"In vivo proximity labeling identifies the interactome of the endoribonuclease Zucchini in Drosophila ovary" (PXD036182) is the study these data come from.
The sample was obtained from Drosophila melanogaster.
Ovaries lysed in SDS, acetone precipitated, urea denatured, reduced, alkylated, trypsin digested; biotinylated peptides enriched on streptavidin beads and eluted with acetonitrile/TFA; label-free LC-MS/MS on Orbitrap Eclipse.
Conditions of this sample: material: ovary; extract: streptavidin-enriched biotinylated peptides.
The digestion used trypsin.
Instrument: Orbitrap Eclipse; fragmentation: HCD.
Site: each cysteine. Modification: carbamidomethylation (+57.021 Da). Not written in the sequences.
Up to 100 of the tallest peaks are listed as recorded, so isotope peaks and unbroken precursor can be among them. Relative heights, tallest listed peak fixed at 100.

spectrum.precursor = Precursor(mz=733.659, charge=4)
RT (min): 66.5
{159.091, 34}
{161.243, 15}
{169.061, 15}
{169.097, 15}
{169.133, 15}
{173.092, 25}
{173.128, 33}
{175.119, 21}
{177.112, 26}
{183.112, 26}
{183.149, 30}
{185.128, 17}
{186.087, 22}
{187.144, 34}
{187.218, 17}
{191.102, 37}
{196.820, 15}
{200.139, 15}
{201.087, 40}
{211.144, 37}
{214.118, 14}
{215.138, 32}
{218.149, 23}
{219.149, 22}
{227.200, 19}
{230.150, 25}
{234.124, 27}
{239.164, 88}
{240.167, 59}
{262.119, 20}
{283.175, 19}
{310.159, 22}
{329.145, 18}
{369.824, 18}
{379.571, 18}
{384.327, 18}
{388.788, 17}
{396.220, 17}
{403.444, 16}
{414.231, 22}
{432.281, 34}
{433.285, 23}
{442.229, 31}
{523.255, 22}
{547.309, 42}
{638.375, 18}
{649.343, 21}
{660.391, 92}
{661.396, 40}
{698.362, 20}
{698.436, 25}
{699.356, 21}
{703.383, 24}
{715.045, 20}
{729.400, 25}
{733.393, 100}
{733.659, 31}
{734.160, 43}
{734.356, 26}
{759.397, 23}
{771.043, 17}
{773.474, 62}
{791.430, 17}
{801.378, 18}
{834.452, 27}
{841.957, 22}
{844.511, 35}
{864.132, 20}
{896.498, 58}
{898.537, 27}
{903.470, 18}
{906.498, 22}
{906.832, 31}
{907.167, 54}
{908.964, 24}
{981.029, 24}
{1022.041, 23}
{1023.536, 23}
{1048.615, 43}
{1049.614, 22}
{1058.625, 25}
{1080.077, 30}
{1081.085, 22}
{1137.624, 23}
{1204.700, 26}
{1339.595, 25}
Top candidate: ITKFEKEFLQHIKTSEQALLDTIAK
Est. probability: 0.90
PTMs: none | Elemental formula: C134H219N33O40 | Backbone bonds with an ion: 7 of 24 | Taxon: Drosophila melanogaster | Observed mass: 2930.607 Da | Order not fixed by the main ion series: I1-T2, K3-Q17, T22-I23, A24-K25
Fragment ions: 187.144 = a2, 200.139 = y2-H2O, 215.138 = b2, 218.149 = y2, 329.145 = int EQA, 432.281 = y4, 442.229 = int EQAL, 547.309 = y5, 660.391 = y6, 661.396 = y6 13C, 729.400 = precursor-NH3(4+), 733.659 = precursor(4+), 773.474 = y7, 844.511 = y8, 906.498 = y23(3+), 906.832 = y23(3+) 13C, 907.167 = y23(3+) 13C2, 1080.077 = b18(2+)